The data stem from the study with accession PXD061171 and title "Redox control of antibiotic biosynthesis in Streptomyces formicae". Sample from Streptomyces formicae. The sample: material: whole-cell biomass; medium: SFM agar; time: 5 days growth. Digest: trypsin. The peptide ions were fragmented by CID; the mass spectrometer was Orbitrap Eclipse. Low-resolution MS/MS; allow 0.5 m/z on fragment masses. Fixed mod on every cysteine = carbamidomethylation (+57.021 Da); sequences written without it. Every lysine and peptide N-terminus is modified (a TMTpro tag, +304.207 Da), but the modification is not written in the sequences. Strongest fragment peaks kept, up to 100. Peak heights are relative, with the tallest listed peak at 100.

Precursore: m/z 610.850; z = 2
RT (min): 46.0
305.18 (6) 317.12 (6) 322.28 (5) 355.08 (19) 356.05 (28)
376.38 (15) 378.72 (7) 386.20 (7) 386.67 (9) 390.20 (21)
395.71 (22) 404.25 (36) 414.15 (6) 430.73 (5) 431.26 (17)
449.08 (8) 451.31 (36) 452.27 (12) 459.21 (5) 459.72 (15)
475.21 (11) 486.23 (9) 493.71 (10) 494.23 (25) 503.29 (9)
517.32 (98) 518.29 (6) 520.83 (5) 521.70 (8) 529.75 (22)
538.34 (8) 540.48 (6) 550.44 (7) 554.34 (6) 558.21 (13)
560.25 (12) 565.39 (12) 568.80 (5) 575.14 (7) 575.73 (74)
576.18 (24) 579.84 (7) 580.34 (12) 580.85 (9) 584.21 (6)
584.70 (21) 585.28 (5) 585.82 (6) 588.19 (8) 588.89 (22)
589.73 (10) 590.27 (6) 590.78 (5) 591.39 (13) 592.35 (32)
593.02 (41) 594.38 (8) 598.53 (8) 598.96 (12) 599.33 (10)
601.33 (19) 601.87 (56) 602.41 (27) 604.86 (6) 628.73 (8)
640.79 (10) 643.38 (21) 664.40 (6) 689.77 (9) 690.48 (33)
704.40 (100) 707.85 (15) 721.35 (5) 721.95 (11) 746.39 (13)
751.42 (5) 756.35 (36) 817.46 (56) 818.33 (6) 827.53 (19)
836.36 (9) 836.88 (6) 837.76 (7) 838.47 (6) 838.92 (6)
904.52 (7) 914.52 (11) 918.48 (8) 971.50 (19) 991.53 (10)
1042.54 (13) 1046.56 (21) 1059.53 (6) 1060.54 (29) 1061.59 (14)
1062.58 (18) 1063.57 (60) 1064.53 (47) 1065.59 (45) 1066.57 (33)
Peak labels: y4 at 517.32 | y7 at 746.39 | y8 at 817.46 | b2 at 475.21 | b5 at 704.40 | b7 at 918.48 | b8 at 1046.56 | y3-H2O at 386.20 | a1 at 376.38 | y3 or b1 at 404.25 | precursor-H2O++ at 601.87 | y4 isotope at 518.29 | y8 isotope at 818.33
Call: VAGGDLTQR
Posterior probability: 0.99
Molecular formula: C45[13C]7H90N14[15N]2O17
Calculated mass: 1219.6845 Da
Matched intensity: 25%
Bond coverage: 5 of 8
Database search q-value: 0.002
Precursor neutral mass: 1219.685 Da
Specificity: one end was not made by the enzyme
Order taken from the database: G3-D5, L6-T7